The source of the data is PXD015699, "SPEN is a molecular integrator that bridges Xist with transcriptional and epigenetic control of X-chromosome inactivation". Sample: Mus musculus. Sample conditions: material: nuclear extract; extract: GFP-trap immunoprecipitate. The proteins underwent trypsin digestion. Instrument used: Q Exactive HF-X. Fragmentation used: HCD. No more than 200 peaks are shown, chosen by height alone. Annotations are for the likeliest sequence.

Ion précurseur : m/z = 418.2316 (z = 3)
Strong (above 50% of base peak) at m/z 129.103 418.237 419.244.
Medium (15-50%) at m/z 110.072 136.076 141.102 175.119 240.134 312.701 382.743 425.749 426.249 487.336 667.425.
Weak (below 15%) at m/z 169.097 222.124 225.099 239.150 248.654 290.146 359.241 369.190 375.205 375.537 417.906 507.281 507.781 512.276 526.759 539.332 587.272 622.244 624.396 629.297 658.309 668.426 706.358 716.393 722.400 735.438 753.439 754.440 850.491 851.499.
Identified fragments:
487.336 y4+
624.396 y5+ +H
312.701 y5++
753.439 y6+ +E
850.491 y7+ +P
425.749 y7++
507.281 y8++ +Y
240.134 b2+ +(-17.03)-QK
629.297 b5+ +YPE
129.103 y1-H2O+
222.124 b2-H2O+
375.205 a3+
110.072 imm. H
136.076 imm. Y
426.249 y7++ 13C
507.781 y8++ 13C
754.440 y6+ 13C
851.499 y7+ 13C
Plausible peptides: {"(-17.03)-QKYPEHAIRK": "confident"}
Elemental formula: C57H89N17O15 | Calculated monoisotopic mass: 1251.6724 Da | Precursor mass error: +0.5 ppm | Intensity explained: 41% | Bond coverage: 5 of 9 | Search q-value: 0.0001 | From protein: DNA replication licensing factor MCM5 (Mcm5, P49718) | Protein positions: 701-710 | Taxon: Mus musculus | Neutral mass: 1251.673 Da | Stretches of unproven order: Q1-K2, A7-K10